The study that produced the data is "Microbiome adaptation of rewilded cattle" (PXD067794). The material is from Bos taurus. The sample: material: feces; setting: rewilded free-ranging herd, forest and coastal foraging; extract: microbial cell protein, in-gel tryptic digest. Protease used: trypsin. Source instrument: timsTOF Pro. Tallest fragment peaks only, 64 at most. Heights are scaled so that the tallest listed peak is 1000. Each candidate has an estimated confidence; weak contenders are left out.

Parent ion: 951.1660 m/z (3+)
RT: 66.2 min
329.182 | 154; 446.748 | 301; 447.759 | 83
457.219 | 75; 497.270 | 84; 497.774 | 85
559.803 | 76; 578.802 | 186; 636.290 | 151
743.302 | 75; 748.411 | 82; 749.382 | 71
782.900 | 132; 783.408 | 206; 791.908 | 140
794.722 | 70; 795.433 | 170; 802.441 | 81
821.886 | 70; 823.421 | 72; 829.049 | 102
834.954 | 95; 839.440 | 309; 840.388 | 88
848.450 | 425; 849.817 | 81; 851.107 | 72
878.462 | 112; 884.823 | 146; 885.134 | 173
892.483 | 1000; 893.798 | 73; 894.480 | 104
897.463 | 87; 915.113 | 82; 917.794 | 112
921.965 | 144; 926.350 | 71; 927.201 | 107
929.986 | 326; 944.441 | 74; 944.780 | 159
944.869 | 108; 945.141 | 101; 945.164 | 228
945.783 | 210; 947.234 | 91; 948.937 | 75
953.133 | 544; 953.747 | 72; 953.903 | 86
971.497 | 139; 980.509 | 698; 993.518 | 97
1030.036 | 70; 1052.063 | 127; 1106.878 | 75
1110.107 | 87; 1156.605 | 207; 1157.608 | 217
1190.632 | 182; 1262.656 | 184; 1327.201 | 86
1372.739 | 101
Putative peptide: SLQSGYLFIQTDKTIYTPGSTVLYR
Estimated probability: 0.90
From protein: Complement C3 (C3, Q2UVX4)
Protein positions: 123-147
Precursor neutral mass: 2850.476 Da
Peptide ends: one end was not made by the enzyme
Order taken from the database: S1-Q3, S4-Y6, F8-I9, Q10-T14, G19-R25
Ions assigned: 795.433 y7, 892.483 y8 +P, 446.748 y8++, 993.518 y9 +T, 497.270 y9++, 1156.605 y10 +Y, 578.802 y10++, 921.965 y16++, 1052.063 y18++ +FI, 329.182 b3 +SLQ, 636.290 b6 +SGY, 749.382 b7 +L, 791.908 b14++, 848.450 b15++ +I, 929.986 b16++ +Y, 980.509 b17++ +T, 782.900 b14-H2O++, 783.408 b14-NH3++, 839.440 b15-H2O++, 971.497 b17-H2O++, 945.164 parent-H2O+++, 497.774 y9++ isotope, 1157.608 y10 isotope